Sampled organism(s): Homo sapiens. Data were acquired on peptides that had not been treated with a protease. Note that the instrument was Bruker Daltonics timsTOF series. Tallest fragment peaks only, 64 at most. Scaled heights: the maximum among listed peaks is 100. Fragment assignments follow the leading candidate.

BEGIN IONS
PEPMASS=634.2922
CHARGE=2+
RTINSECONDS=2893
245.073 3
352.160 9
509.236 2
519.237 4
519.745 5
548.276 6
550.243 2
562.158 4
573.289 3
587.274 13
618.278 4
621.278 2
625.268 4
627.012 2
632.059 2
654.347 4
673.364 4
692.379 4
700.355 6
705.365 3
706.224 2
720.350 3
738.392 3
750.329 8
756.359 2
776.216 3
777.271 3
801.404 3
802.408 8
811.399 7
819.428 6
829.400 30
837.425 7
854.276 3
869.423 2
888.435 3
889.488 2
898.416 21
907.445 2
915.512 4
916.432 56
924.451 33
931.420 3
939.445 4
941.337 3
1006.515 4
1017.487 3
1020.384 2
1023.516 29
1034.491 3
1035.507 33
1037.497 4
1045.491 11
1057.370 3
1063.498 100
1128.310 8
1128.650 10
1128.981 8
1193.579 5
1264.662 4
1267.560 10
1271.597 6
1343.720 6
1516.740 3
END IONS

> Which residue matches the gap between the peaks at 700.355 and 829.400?
Taking the difference yields 129.045, in agreement with glutamate (E), residue mass 129.043.

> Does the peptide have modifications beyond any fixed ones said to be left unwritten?
No.

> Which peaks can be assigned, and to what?
1063.498 -> b9; 916.432 -> b8; 1035.507 -> a9; 924.451 -> y7; 829.400 -> b7; 1023.516 -> y8; 898.416 -> b8-H2O; 587.274 -> b5; 1045.491 -> b9-H2O; 352.160 -> y2; 811.399 -> b7-H2O; 837.425 -> y6; 700.355 -> b6; 245.073 -> b2; 801.404 -> a7; 888.435 -> a8

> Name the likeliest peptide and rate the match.
DEVSRLESFW
Match confidence: 99%
Runners-up: n/a

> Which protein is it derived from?
Serine/threonine-protein kinase 11-interacting protein (STK11IP, Q8N1F8), residues 1038 to 1047.